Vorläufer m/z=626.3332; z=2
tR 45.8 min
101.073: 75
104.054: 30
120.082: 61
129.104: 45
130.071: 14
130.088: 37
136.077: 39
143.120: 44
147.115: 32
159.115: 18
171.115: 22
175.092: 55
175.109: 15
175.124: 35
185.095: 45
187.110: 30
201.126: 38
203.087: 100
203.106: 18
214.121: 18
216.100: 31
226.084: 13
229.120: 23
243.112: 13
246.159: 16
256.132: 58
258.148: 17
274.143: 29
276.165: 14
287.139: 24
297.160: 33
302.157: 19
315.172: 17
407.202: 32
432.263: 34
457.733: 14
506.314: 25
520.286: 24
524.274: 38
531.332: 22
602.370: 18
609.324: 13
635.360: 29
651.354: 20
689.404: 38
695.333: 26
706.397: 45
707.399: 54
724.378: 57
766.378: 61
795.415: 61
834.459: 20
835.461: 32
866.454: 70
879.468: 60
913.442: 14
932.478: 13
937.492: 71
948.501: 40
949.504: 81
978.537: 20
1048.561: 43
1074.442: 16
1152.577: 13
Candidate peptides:
1) VSQAAAGFLMEK [99%]
Modifications: none | Mass error: +15.1 ppm | Bonds covered: 9 of 11 | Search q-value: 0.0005 | Observed mass: 1250.652 Da | Termini: one end was not made by the enzyme | Residues the ladder does not order: G7-F8, M10-E11
Labelled peaks:
ion	m/z
imm Q	101.073
imm M	104.054
imm F	120.082
y1-H2O	129.104
y1-NH3	130.088
y1	147.115
a2	159.115
b2	187.110
int(AAA)	214.121
y2-H2O	258.148
int(SQA)	287.139
b3-H2O	297.160
b3	315.172
y3	407.202
y4	520.286
y10-H2O 2+	524.274
y6	724.378
y7	795.415
y8	866.454
y9	937.492
y11	1152.577

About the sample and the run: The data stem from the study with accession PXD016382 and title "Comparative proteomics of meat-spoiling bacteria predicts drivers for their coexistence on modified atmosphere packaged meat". Sample details: material: bacterial cells; medium: meat simulation medium; time: exponential growth phase. Digestion: trypsin. For these measurements the instrument was Q Exactive HF-X and fragmentation was done by HCD.